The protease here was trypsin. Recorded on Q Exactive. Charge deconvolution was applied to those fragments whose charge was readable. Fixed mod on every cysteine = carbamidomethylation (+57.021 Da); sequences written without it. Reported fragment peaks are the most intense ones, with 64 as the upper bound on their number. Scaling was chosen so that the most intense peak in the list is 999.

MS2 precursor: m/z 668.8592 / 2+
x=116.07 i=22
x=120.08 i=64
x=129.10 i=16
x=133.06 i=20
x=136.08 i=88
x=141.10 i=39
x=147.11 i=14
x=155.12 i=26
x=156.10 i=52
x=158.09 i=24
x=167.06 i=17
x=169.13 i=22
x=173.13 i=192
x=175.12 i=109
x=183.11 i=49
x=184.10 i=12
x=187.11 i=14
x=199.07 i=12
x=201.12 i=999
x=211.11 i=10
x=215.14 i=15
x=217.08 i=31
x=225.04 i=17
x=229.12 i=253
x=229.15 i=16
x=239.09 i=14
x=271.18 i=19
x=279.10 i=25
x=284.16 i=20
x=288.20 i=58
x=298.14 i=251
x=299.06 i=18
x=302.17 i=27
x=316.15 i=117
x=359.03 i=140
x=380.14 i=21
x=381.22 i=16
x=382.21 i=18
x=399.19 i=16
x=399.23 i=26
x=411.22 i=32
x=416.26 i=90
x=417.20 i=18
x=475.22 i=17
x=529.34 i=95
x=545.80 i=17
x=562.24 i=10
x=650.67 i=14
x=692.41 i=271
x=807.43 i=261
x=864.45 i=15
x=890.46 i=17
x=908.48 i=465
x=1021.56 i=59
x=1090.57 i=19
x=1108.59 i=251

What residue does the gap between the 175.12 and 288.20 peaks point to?
A gap of 113.08 fits leucine or isoleucine (L/I), residue mass 113.08.

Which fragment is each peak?
  175.12 y1
  288.20 y2
  416.26 y3
  529.34 y4
  692.41 y5
  807.43 y6
  908.48 y7
  1021.56 y8
  1108.59 y9
  229.12 b2
  316.15 b3
  158.09 y1-NH3
  271.18 y2-NH3
  399.23 y3-NH3
  545.80 y9-H2O++
  211.11 b2-H2O
  298.14 b3-H2O
  411.22 b4-H2O
  201.12 a2
  199.07 internal-TD-H2O
  215.14 internal-LT
  217.08 internal-TD
  279.10 internal-DY
  284.16 internal-SLT-H2O
  302.17 internal-SLT
  380.14 internal-TDY
  417.20 internal-SLTD
  136.08 immonium Y

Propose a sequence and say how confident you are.
DISLTDYIQIR - 0.99

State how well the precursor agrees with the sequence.
Using the theoretical m/z of 668.8590, one obtains an error of +0.3 ppm.